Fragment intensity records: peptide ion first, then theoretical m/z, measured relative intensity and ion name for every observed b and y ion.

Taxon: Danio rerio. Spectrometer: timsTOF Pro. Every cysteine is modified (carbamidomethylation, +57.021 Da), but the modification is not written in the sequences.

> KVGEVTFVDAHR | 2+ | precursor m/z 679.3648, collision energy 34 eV
383.215 : 0.694 "y3+"
513.303 : 0.278 "b5+"
597.310 : 1.000 "y5+"
744.379 : 0.250 "y6+"
845.426 : 0.778 "y7+"
975.515 : 0.306 "b9+"
1130.559 : 0.528 "y10+"

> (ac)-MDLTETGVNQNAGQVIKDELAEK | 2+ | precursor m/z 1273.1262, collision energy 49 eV
347.193 : 0.271 "y3+"
402.169 : 0.235 "b3+"
460.277 : 0.346 "y4+"
503.217 : 0.333 "b4+"
589.319 : 0.296 "y5+"
632.260 : 0.321 "b5+"
704.346 : 1.000 "y6+"
733.307 : 0.432 "b6+"
790.329 : 0.481 "b7+"
832.441 : 0.284 "y7+"
889.397 : 0.469 "b8+"
945.525 : 0.494 "y8+"
1003.440 : 0.111 "b9+"
1044.594 : 0.481 "y9+"
1131.499 : 0.284 "b10+"
1172.652 : 0.531 "y10+"
1229.674 : 0.321 "y11+"
1245.542 : 0.346 "b11+"
1316.579 : 0.111 "b12+"
1414.754 : 0.247 "y13+"

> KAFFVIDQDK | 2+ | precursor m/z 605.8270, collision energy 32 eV
262.140 : 0.590 "y2+"
347.208 : 0.090 "b3+"
390.198 : 0.270 "y3+"
494.276 : 0.260 "b4+"
505.225 : 0.370 "y4+"
593.345 : 0.110 "b5+"
618.309 : 0.510 "y5+"
706.429 : 0.090 "b6+"
717.378 : 1.000 "y6+"
821.456 : 0.100 "b7+"
864.446 : 0.380 "y7+"
949.514 : 0.360 "b8+"
1011.515 : 0.310 "y8+"
1064.541 : 0.090 "b9+"
1082.552 : 0.340 "y9+"

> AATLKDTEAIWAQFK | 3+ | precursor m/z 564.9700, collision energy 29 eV
294.181 : 0.214 "y2+"
415.716 : 0.350 "b8++"
422.240 : 0.299 "y3+"
493.277 : 0.820 "y4+"
668.848 : 0.333 "y11++"
679.356 : 1.000 "y5+"
701.383 : 0.299 "b7+"
792.440 : 0.444 "y6+"
830.425 : 0.222 "b8+"
863.477 : 0.239 "y7+"
901.463 : 0.077 "b9+"
992.520 : 0.239 "y8+"
1014.547 : 0.308 "b10+"